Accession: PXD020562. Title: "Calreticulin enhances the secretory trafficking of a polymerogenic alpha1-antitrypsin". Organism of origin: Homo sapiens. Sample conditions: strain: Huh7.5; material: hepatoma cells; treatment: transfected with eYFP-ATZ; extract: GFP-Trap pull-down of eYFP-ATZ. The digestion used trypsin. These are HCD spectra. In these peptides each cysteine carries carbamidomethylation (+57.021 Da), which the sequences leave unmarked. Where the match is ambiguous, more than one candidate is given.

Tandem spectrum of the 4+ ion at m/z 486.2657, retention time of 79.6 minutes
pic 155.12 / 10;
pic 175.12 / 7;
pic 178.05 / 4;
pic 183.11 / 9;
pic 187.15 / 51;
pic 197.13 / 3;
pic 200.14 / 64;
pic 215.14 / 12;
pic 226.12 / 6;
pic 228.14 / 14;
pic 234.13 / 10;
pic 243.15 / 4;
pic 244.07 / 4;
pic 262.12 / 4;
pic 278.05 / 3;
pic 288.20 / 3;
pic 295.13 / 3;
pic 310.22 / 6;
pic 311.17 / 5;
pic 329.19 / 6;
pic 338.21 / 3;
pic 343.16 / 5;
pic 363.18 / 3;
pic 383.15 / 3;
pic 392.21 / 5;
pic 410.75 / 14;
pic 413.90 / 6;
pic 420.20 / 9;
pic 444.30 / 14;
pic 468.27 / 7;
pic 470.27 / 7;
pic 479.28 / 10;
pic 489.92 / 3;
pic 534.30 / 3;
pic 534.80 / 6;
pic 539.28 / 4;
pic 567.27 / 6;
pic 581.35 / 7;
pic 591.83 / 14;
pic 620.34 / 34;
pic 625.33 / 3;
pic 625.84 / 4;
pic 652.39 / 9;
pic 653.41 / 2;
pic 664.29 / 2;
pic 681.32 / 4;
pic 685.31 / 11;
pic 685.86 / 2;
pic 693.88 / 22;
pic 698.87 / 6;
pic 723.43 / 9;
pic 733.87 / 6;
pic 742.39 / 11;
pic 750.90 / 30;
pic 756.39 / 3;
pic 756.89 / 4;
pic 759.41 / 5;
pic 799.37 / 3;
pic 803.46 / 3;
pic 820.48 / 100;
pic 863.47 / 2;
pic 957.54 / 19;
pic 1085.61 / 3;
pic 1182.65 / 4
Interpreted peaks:
175.12  y1
187.15  IT-CO internal
197.13  IT-H2O internal
200.14  a2
215.14  IT internal
226.12  PQ internal
228.14  b2
234.13  NF-CO internal
262.12  NF internal
288.20  y2
311.17  b3-H2O
329.19  b3
363.18  PQH internal
410.75  y8^2
413.90  y12^3
420.20  GPQH internal
444.30  y4
479.28  y9^2
534.80  y10-NH3^2
581.35  y5
591.83  y11^2
620.34  y12^2
652.39  y6
693.88  y13^2
723.43  y7
742.39  b7-H2O
750.90  y14^2
803.46  y8-NH3
820.48  y8
957.54  y9
1085.61  y10
1182.65  y11
Peptide: NITLNFGPQHPAAHGVLR (confidence 0.99)
Modifications: none
Theoretical neutral mass: 1941.0333 Da
Precursor error: +0.2 ppm
Explained intensity: 78%
Backbone bonds with an ion: 15 of 17
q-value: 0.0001
Protein match: NADH dehydrogenase [ubiquinone] iron-sulfur protein 2, mitochondrial (NDUFS2, O75306)
Protein's organism: Homo sapiens
Observed mass: 1941.034 Da